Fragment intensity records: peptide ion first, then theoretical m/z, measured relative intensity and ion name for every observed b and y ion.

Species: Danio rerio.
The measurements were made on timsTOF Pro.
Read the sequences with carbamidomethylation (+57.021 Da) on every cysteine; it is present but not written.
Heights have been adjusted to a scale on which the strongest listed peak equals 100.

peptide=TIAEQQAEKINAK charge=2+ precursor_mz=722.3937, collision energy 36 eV
215.139   58.6 [b2]
286.176   78.6 [b3]
332.193   34.3 [y3]
415.219   100.0 [b4]
543.277   50.0 [b5]
573.372   12.9 [y5]
671.336   60.0 [b6]
702.414   20.0 [y6]
742.373   55.7 [b7]
773.452   18.6 [y7]
901.510   38.6 [y8]
999.511   54.3 [b9]
1029.569   70.0 [y9]
1229.648   14.3 [y11]
1297.675   31.4 [b12]

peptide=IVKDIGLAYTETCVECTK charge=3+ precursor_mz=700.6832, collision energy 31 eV
341.255   47.8 [b3]
370.239   68.1 [b7^2]
405.758   87.0 [b8^2]
408.191   58.0 [y3]
449.194   50.7 [y7^2]
456.282   26.1 [b4]
487.289   14.5 [b9^2]
537.234   29.0 [y4]
537.813   95.7 [b10^2]
564.239   100.0 [y9^2]
569.366   31.9 [b5]
626.387   13.0 [b6]
636.302   36.2 [y5]
652.858   98.5 [b12^2]
739.471   27.5 [b7]
796.333   43.5 [y6]
810.508   55.1 [b8]
897.380   36.2 [y7]
944.445   81.2 [y16^2]
973.572   47.8 [b9]
1127.471   30.4 [y9]
1290.534   68.1 [y10]

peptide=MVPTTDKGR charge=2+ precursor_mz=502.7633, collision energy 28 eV
231.116   43.3 [b2]
232.140   55.7 [y2]
360.235   45.4 [y3]
475.262   29.9 [y4]
576.310   100.0 [y5]
677.358   61.9 [y6]
773.386   20.6 [b7]
774.410   85.5 [y7]
873.479   33.0 [y8]

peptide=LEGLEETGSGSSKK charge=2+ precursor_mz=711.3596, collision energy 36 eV
243.134   27.3 [b2]
300.155   100.0 [b3]
362.240   5.8 [y3]
413.239   50.0 [b4]
449.272   8.4 [y4]
506.293   26.0 [y5]
542.282   24.0 [b5]
593.325   15.6 [y6]
650.347   20.1 [y7]
671.325   29.9 [b6]
751.394   22.1 [y8]
829.394   22.7 [b8]
880.437   56.5 [y9]
973.447   11.7 [b10]
1009.480   17.5 [y10]
1122.564   8.4 [y11]
1179.585   7.1 [y12]
1308.628   5.8 [y13]

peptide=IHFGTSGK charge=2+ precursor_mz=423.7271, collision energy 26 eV
251.150   11.2 [b2]
392.214   56.2 [y4]
398.219   49.4 [b3]
449.235   10.1 [y5]
596.304   100.0 [y6]
733.363   24.7 [y7]

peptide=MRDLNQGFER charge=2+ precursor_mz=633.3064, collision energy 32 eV
288.149   41.6 [b2]
304.162   43.8 [y2]
403.176   58.4 [b3]
508.251   100.0 [y4]
516.260   38.2 [b4]
630.303   25.9 [b5]
636.310   12.4 [y5]
750.353   68.6 [y6]
758.361   22.5 [b6]
815.383   12.4 [b7]
863.437   42.7 [y7]
962.451   25.9 [b8]
978.464   55.1 [y8]
1091.494   36.0 [b9]

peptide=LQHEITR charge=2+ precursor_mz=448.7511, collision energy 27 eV
242.150   4.6 [b2]
276.167   8.3 [y2]
379.209   1.4 [b3]
389.251   17.7 [y3]
508.251   2.4 [b4]
518.293   36.4 [y4]
621.336   3.0 [b5]
655.352   100.0 [y5]
722.383   1.3 [b6]
783.411   7.6 [y6]

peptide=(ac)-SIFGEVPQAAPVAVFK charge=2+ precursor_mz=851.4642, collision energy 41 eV
243.134   26.3 [b2]
294.181   10.8 [y2]
390.202   43.4 [b3]
393.250   14.4 [y3]
447.224   89.5 [b4]
464.287   5.1 [y4]
563.355   13.5 [y5]
576.266   100.0 [b5]
660.408   10.0 [y6]
675.335   20.6 [b6]
731.445   10.3 [y7]
802.482   5.7 [y8]
930.541   6.0 [y9]
971.483   2.4 [b9]
1027.594   23.6 [y10]
1126.662   11.9 [y11]
1312.726   6.0 [y13]

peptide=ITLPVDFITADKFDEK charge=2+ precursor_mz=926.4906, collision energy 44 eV
215.139   100.0 [b2]
276.155   25.7 [y2]
391.182   42.8 [y3]
425.276   26.4 [b4]
524.344   10.0 [b5]
538.251   20.7 [y4]
639.371   27.1 [b6]
666.346   30.0 [y5]
781.373   36.4 [y6]
786.440   25.0 [b7]
852.410   39.3 [y7]
899.524   9.3 [b8]
953.457   47.1 [y8]
1066.542   18.6 [y9]
1186.635   7.1 [b11]
1213.610   21.4 [y10]
1328.637   23.6 [y11]
1427.705   28.6 [y12]
1524.758   6.4 [y13]
1637.842   25.0 [y14]

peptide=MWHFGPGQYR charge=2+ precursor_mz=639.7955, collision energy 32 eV
338.182   33.8 [y2]
455.186   98.6 [b3]
466.241   100.0 [y3]
620.315   53.5 [y5]
659.276   12.7 [b5]
677.337   69.0 [y6]
756.329   69.0 [b6]
824.405   97.2 [y7]
961.464   57.8 [y8]

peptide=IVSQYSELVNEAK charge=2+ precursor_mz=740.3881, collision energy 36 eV
300.192   32.9 [b3]
347.193   47.4 [y3]
428.250   18.4 [b4]
461.235   100.0 [y4]
560.304   86.9 [y5]
591.314   31.6 [b5]
673.388   64.5 [y6]
802.430   57.9 [y7]
807.388   18.4 [b7]
889.463   71.0 [y8]
920.472   29.0 [b8]
1052.526   25.0 [y9]
1267.616   56.6 [y11]
1366.685   42.1 [y12]

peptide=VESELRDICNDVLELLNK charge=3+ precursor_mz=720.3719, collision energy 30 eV
229.118   27.9 [b2]
261.156   21.4 [y2]
316.150   41.4 [b3]
357.693   45.0 [b6^2]
365.229   38.6 [y6^2]
374.240   42.8 [y3]
415.206   40.7 [b7^2]
445.193   28.6 [b4]
471.748   41.4 [b8^2]
487.324   45.0 [y4]
551.763   39.3 [b9^2]
558.277   40.0 [b5]
608.785   9.3 [b10^2]
609.313   51.4 [y10^2]
616.366   49.3 [y5]
666.298   7.1 [b11^2]
714.378   13.6 [b6]
715.833   40.7 [b12^2]
723.369   34.3 [y12^2]
729.451   60.7 [y6]
772.375   27.9 [b13^2]
801.419   25.7 [y13^2]
828.519   37.9 [y7]
829.405   15.7 [b7]
836.896   9.3 [b14^2]
857.961   18.6 [y14^2]
893.438   40.0 [b15^2]
922.483   20.0 [y15^2]
942.489   25.0 [b8]
943.546   27.9 [y8]
949.980   27.9 [b16^2]
965.999   100.0 [y16^2]
1030.520   49.3 [y17^2]
1057.589   13.6 [y9]
1102.520   15.0 [b9]
1217.620   14.3 [y10]
1331.590   15.7 [b11]

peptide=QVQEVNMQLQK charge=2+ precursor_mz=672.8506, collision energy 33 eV
228.134   25.4 [b2]
275.171   24.6 [y2]
356.193   18.8 [b3]
388.255   53.3 [y3]
485.235   62.3 [b4]
516.314   38.5 [y4]
584.304   43.4 [b5]
647.354   63.9 [y5]
698.347   18.8 [b6]
761.397   100.0 [y6]
829.387   17.2 [b7]
860.466   45.9 [y7]
957.446   26.2 [b8]
989.508   28.7 [y8]
1070.530   19.7 [b9]
1117.567   37.7 [y9]
1198.589   7.4 [b10]
1216.635   8.2 [y10]

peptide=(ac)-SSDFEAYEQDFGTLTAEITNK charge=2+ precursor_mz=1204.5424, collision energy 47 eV
261.156   23.3 [y2]
332.109   16.5 [b3]
362.203   19.7 [y3]
475.287   31.2 [y4]
479.177   62.4 [b4]
604.330   77.1 [y5]
608.220   74.9 [b5]
675.367   22.9 [y6]
679.257   100.0 [b6]
776.415   22.9 [y7]
842.320   19.4 [b7]
889.499   27.2 [y8]
971.363   14.0 [b8]
990.547   11.8 [y9]
1047.568   17.9 [y10]
1099.422   3.9 [b9]
1194.636   12.5 [y11]
1214.448   7.9 [b10]
1309.663   3.9 [y12]
1361.517   14.3 [b11]
1418.538   3.6 [b12]
1437.722   6.5 [y13]
1566.765   3.2 [y14]